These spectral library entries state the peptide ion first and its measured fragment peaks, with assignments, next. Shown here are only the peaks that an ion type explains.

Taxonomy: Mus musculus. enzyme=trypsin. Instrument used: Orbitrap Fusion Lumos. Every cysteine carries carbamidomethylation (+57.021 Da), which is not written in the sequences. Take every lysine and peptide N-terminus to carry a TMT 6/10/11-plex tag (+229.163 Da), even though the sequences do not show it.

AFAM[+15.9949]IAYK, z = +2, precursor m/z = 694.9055
120.081 <15> [imm. F]
136.076 <11> [imm. Y]
230.171 <100> [whole tag]
273.213 <15> [a1]
301.208 <18> [b1]
376.277 <36> [y1]
420.282 <12> [a2]
448.277 <13> [b2]
491.320 <3> [a3]
519.314 <13> [b3]
539.340 <10> [y2]
602.352 <14> [b4-CH4SO]
610.378 <11> [y3]
662.907 <26> [precursor-CH4SO²⁺]
666.351 <2> [b4]
715.435 <9> [b5-CH4SO]
723.462 <5> [y4]
786.474 <10> [b6-CH4SO]
806.498 <7> [y5-CH4SO]
877.536 <5> [y6-CH4SO]
949.538 <4> [b7-CH4SO]
1024.605 <4> [y7-CH4SO]
Probability: 0.99

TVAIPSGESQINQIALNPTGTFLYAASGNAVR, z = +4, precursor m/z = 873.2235
120.081 <18> [imm. F]
136.076 <12> [imm. Y]
175.119 <18> [y1]
228.135 <6> [int IN]
230.170 <18> [whole tag]
243.109 <14> [int NQ]
303.223 <5> [a1]
331.219 <10> [b1]
356.193 <6> [int QIN]
357.177 <6> [int PTGT]
371.157 <8> [int PSGE]
427.230 <6> [int NQIA]
430.287 <10> [b2]
473.329 <13> [a3]
501.324 <51> [b3]
516.289 <10> [y5]
586.246 <7> [int PSGESQ]
586.414 <12> [a4]
603.320 <10> [y6]
614.408 <100> [b4]
674.361 <16> [y7]
745.395 <22> [y8]
798.492 <7> [b6]
855.518 <6> [b7]
908.457 <30> [y9]
984.556 <7> [b8]
1021.544 <12> [y10]
1199.647 <6> [b10]
1200.649 <7> [b10 isotope]
1524.787 <10> [y15]
Probability: 0.99

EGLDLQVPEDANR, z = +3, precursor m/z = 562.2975
175.119 <19> [y1]
230.171 <23> [whole tag]
316.114 <6> [int EDA]
342.130 <6> [int PED]
360.200 <21> [y3]
416.234 <11> [b2]
475.228 <8> [y4]
501.324 <7> [a3]
529.319 <10> [b3]
604.270 <11> [y5]
644.346 <100> [b4]
701.322 <48> [y6]
757.430 <17> [b5]
800.392 <5> [y7]
857.492 <8> [a6]
885.489 <14> [b6]
Probability: 0.99

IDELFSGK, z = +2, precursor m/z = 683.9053
120.081 <6> [imm. F]
230.171 <100> [whole tag]
245.078 <5> [int DE]
315.260 <21> [a1]
343.255 <18> [b1]
358.162 <4> [int DEL]
376.277 <16> [y1]
433.299 <19> [y2]
458.283 <48> [b2]
520.331 <28> [y3]
559.331 <15> [a3]
587.326 <44> [b3]
649.389 <2> [y4-H2O]
667.400 <26> [y4]
672.415 <10> [a4]
674.900 <4> [precursor-H2O²⁺]
700.410 <27> [b4]
780.484 <13> [y5]
819.484 <7> [a5]
847.479 <17> [b5]
891.517 <4> [y6-H2O]
906.517 <2> [a6]
909.527 <16> [y6]
916.500 <2> [b6-H2O]
934.511 <8> [b6]
991.534 <3> [b7]
1024.554 <17> [y7]
Probability: 0.99